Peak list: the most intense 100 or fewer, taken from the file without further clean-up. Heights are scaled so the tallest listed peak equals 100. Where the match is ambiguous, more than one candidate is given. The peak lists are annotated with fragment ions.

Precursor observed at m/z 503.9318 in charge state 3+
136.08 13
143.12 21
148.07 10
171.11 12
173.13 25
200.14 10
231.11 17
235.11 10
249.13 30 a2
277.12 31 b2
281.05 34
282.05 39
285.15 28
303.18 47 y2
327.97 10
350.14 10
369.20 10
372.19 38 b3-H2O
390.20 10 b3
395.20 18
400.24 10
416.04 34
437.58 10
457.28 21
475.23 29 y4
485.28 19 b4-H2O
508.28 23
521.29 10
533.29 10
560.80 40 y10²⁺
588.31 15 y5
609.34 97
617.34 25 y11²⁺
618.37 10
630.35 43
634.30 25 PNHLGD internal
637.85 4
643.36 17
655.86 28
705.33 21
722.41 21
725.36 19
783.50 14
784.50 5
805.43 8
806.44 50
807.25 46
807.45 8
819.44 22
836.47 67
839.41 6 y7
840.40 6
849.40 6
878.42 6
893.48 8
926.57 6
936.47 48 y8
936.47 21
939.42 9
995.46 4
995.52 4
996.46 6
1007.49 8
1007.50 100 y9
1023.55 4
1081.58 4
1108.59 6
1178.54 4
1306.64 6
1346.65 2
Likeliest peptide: EFLIAPNHLGDQR (prob. 99%)
Modifications: none
Molecular formula: C67H104N20O20
Monoisotopic mass: 1508.7736 Da
Error: -0.0 ppm
Intensity explained: 32%
Bonds covered: 8 of 12
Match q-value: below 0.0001

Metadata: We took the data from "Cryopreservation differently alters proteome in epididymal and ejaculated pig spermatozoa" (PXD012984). Species: Sus scrofa domesticus. Sperm pellets extracted in urea/thiourea/CHAPS buffer, cleaned by 1D SDS-PAGE, in-gel trypsin digestion; nanoLC C18 180 min gradient on TripleTOF 5600, data-dependent acquisition for the spectral library and SWATH for quantification. Sample conditions: material: spermatozoa. The digest was prepared with trypsin. Acquired on TripleTOF 5600.